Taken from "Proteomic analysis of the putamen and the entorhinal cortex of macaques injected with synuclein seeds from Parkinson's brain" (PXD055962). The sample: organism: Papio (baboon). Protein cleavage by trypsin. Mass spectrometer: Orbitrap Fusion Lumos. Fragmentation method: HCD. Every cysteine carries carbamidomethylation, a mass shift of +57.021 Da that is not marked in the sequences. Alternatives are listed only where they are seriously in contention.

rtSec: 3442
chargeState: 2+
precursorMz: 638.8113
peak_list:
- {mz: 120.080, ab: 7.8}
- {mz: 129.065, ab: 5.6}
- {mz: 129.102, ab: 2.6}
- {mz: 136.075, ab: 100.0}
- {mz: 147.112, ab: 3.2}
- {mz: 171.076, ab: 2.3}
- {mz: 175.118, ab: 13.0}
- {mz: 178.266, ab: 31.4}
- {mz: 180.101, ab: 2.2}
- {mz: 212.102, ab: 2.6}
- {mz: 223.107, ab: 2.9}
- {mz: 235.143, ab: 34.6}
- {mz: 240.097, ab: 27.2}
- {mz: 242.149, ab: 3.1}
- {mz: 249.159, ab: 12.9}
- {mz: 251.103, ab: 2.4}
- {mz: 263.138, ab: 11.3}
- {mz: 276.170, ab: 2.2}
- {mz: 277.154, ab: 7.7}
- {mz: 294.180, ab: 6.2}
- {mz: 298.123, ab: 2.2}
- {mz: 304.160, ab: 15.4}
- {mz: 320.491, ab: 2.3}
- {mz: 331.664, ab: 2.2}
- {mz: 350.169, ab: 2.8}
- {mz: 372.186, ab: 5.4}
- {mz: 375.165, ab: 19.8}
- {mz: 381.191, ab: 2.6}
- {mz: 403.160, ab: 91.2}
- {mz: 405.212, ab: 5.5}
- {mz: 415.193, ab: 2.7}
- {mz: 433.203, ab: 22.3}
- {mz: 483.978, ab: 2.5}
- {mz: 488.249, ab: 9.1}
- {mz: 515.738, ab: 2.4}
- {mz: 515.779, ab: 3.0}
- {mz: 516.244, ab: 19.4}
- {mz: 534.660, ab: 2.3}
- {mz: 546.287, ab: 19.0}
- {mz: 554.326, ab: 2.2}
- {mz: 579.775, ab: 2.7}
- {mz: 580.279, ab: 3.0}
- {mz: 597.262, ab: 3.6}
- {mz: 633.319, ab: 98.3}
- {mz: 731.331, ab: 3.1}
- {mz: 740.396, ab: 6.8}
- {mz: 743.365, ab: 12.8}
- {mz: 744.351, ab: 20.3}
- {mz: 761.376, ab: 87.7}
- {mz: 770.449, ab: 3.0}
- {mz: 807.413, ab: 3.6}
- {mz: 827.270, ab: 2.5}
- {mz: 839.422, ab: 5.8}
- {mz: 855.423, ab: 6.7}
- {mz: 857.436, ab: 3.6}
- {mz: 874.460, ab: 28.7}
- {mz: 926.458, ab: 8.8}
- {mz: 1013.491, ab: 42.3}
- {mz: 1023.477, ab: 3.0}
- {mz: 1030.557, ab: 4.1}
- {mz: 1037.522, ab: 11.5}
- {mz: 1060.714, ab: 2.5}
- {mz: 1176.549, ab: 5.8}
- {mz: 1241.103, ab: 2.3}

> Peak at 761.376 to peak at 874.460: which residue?
It works out to 113.084, which fits leucine or isoleucine (L/I) (residue mass 113.084).

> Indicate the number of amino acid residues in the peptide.
The peptide has 10 residues.

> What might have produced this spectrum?
  [Gln->pyro-Glu]-QQYLQSIEER, 0.99

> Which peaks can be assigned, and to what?
136.075 (immonium Y) | 633.319 (y5+) | 403.160 (b3+) | 761.376 (y6+) | 874.460 (y7+) | 240.097 (b2+) | 433.203 (y3+) | 744.351 (y6-NH3+) | 375.165 (a3+) | 516.244 (b4+) | 546.287 (y4+) | 304.160 (y2+) | 175.118 (y1+) | 249.159 (internal YL-CO) | 743.365 (y6-H2O+) | 1037.522 (y8+) | 488.249 (a4+) | 277.154 (internal YL) | 405.212 (internal QYL) | 372.186 (y6-H2O++) | 857.436 (y7-NH3+) | 242.149 (internal LQ) | 731.331 (b6+) | 415.193 (y3-H2O+) | 212.102 (a2+) | 381.191 (y6++)

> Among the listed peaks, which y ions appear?
y1, y2, y3, y4, y5, y6, y7 and y8.

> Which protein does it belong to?
Succinate dehydrogenase [ubiquinone] iron-sulfur subunit, mitochondrial (A0A096MXT4, Papio anubis), residues 168 to 177.

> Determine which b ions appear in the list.
b2, b3, b4 and b6.

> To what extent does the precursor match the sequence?
Taking 638.8120 as the calculated m/z, the error equals -1.2 ppm.